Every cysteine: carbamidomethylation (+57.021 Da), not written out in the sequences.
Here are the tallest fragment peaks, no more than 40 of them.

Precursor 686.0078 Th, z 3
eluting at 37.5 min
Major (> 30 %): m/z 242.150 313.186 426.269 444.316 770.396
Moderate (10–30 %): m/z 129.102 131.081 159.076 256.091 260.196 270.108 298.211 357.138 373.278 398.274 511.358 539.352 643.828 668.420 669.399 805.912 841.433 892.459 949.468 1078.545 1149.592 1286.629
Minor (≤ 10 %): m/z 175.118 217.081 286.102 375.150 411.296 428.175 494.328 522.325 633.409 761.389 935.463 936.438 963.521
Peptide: ASDTAAPGVHADQSDVIVFR
Estimated probability: 99%
Error: -0.3 ppm
Explained intensity: 40%
Bond coverage: 10 of 19
Protein match: Dynactin subunit 4 (dnc-4, Q18194)
Protein positions: 329-348
What each peak is: 131.081 = a2, 159.076 = b2, 175.118 = y1, 256.091 = b3-H2O, 357.138 = b4-H2O, 375.150 = b4, 428.175 = b5-H2O, 633.409 = y5, 643.828 = y11^2+, 761.389 = y14-H2O^2+, 770.396 = y14^2+, 805.912 = y15^2+, 841.433 = y16^2+, 949.468 = y18^2+, 963.521 = y8, 1078.545 = y9, 1149.592 = y10, 1286.629 = y11

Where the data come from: Organism(s): Caenorhabditis elegans. Sample details: material: embryos; treatment: heat stress (26 °C); extract: GFP-Trap immunoprecipitation. Digested with trypsin. These are HCD spectra acquired on Orbitrap Exploris 480.